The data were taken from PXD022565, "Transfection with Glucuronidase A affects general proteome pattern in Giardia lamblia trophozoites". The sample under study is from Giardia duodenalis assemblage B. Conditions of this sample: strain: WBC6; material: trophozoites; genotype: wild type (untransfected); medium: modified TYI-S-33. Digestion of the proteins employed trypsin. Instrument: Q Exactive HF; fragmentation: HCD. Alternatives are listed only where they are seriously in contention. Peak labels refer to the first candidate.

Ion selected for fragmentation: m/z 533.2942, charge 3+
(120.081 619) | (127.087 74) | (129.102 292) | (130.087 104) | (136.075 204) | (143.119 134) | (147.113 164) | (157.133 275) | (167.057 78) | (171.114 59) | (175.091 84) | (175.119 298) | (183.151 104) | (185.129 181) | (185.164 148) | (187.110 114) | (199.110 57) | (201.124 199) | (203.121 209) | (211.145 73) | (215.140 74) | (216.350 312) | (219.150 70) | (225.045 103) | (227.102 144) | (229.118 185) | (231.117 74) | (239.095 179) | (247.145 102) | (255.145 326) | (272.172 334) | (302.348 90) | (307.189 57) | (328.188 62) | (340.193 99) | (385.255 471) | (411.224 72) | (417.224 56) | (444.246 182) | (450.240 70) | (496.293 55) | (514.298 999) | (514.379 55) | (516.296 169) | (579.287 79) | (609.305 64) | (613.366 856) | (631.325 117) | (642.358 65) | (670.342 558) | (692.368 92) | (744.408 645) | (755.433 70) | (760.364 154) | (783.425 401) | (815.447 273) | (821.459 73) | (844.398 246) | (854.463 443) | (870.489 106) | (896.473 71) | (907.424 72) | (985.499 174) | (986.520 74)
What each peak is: y1 175.119, y2 272.172, y3 385.255, y4 514.298, y5 613.366, y5++ 307.189, y6 744.408, y7 815.447, b4 444.246, b6 670.342, b7 783.425, b8 854.463, b9 985.499, y2-NH3 255.145, y4-H2O 496.293, b2-NH3 199.110, a7 755.433, internal LA-CO 157.133, internal LA 185.129, internal DI-CO 201.124, internal MV-CO 203.121, internal IP 211.145, internal PE 227.102, internal DI 229.118, internal MV 231.117, internal PELA 411.224
Rank 1: KSDIPELAMVEIPR, very strong, 99%
Modifications: none | Precursor mass error: +3.9 ppm | Backbone bonds with an ion: 9 of 13 | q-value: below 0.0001 | Measured neutral mass: 1596.861 Da